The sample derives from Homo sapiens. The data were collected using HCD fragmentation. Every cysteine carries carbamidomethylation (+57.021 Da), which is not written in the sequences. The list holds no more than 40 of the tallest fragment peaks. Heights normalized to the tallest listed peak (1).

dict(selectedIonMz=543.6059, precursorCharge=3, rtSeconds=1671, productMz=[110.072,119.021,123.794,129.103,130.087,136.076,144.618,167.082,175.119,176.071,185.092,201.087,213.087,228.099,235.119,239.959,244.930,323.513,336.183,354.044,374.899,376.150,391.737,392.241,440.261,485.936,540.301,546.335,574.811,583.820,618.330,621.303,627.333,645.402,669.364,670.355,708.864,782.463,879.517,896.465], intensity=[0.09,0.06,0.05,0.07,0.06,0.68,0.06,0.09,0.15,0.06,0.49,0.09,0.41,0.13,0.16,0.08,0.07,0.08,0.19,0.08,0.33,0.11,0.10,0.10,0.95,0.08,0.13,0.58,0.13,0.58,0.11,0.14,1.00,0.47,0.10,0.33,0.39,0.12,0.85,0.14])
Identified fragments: 175.12 [y1] | 546.34 [y5] | 645.40 [y6] | 782.46 [y7] | 391.74 [y7++] | 879.52 [y8] | 440.26 [y8++] | 540.30 [y10++] | 583.82 [y11++] | 627.33 [y12++] | 708.86 [y13++] | 213.09 [b2] | 376.15 [b3] | 574.81 [y11-H2O++] | 618.33 [y12-H2O++] | 185.09 [a2] | 201.09 [int(AE)] | 235.12 [int(PH)] | 110.07 [Imm-H] | 136.08 [Imm-Y] | 392.24 [y7++ isotope]
Proposed peptides:
1. DPYSSAEPHVSGVKR | near certain
Molecular formula: C70H109N21O24
Calculated monoisotopic mass: 1627.7954 Da
Mass error: +0.3 ppm
Matched intensity: 78%
Bond coverage: 9 of 14
From protein: Transcription intermediary factor 1-beta (TRIM28, Q13263)
Residues: 456-470
Neutral mass: 1627.796 Da